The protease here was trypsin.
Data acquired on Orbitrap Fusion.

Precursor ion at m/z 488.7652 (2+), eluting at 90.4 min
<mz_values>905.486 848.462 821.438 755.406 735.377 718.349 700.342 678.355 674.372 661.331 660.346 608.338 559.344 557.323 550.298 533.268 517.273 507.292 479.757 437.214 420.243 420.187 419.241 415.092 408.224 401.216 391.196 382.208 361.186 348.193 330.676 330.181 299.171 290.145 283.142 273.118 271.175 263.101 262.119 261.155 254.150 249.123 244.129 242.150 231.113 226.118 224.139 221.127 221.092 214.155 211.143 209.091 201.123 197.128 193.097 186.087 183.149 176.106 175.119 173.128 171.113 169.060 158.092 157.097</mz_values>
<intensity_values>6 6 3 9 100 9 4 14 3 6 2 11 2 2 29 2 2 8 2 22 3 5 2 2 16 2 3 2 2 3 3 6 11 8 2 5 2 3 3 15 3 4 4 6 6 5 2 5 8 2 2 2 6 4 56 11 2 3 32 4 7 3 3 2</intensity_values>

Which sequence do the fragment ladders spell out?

The precursor at m/z 488.7652 with charge 2+ has a neutral mass of 975.516 Da.

Beginning at water plus a proton (19.018), read the y ions from the C-terminus:
y1 175.119: +156.101 = R
y2 290.145: +115.026 = D
y3 437.214: +147.069 = F
y4 550.298: +113.084 = L/I
y5 678.355: +128.057 = Q
y6 735.377: +57.022 = G
y7 848.462: +113.085 = L/I
y8 905.486: +57.024 = G
MH+ - last y ion: 71.04 = A

b ions, from the N-terminus, starting at a proton (1.007):
b? 242.150: +241.143 = a gap, perhaps L/I + Q
b? 299.171: +57.021 = G

Calculated mass 975.514 Da; matched peptide AGIGQLFDR. The mass differences alone cannot distinguish L from I.

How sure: 0.99
Marked peaks:
ion	m/z
y1-NH3	158.092
internal GI	171.113
y1	175.119
internal GQ	186.087
a3	214.155
b3-H2O	224.139
b3	242.150
internal FD	263.101
a4	271.175
y2-NH3	273.118
y2	290.145
b4	299.171
y5-H2O++	330.676
y3-NH3	420.187
y3	437.214
parent-H2O++	479.757
y4-NH3	533.268
y4	550.298
y5-H2O	660.346
y5-NH3	661.331
y5	678.355
y6-NH3	718.349
y6	735.377
y7	848.462
y8	905.486
Probable co-eluting peptide: GYFTVFNK (2+), giving b2 221.092, y2 261.155, y3 408.224, y4 507.292, y5 608.338, y6 755.406